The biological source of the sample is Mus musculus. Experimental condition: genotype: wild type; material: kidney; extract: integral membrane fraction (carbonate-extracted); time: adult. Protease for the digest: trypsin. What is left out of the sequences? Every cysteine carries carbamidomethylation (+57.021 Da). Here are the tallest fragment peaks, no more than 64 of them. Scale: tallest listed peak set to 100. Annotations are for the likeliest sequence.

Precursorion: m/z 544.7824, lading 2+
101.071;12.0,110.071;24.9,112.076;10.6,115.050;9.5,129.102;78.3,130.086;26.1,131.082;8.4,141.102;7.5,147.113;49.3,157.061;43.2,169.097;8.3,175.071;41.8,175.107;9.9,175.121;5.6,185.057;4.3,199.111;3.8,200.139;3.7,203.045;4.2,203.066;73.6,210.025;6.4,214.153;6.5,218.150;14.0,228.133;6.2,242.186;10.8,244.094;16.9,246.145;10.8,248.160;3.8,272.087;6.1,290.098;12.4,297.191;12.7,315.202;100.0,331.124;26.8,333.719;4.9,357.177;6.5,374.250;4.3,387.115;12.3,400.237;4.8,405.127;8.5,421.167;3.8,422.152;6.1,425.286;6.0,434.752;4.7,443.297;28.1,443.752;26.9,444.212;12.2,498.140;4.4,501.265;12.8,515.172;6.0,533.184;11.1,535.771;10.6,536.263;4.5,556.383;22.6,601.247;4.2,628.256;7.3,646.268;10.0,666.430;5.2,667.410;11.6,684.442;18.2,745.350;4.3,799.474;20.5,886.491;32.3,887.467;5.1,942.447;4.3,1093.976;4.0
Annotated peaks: y1 +K (147.113), y2 +A (218.150), y3 +P (315.202), y4 +K (443.297), y5 +L (556.383), y6 +Q (684.442), y7 +D (799.474), y7(2+) (400.237), y8 +S (886.491), y8(2+) (443.752), y9(2+) +D (501.265), b2 +SD (203.066), b3 +S (290.098), b4 +D (405.127), b5 +Q (533.184), b6 +L (646.268), b9 +KPA (942.447), y1-H2O (129.102), y1-NH3 (130.086), y2-H2O (200.139), y3-H2O (297.191), y4-H2O (425.286), y6-NH3 (667.410), y8-H2O(2+) (434.752), b2-H2O (185.057), b3-H2O (272.087), b4-H2O (387.115), b5-H2O (515.172), b6-H2O (628.256), a2 (175.071), prec-H2O(2+) (535.771), prec-NH3(2+) (536.263), int(PA-CO) (141.102), int(PA) (169.097), int(LK) (242.186), int(DQ) (244.094), int(SDQ) (331.124), int(DQL) (357.177), int(SDQL) (444.212), Q immonium (101.071)
Rank 1: SDSDQLKPAK
How sure: very strong, 99%
PTMs: none
Molecular formula: C45H77N13O18
Calculated mass: 1087.5510 Da
Intensity explained: 80%
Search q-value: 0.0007
Protein match: Electron transfer flavoprotein-ubiquinone oxidoreductase, mitochondrial (Etfdh, Q921G7)
Location: 490-499
Taxon: Mus musculus
Order not fixed by the main ion series: none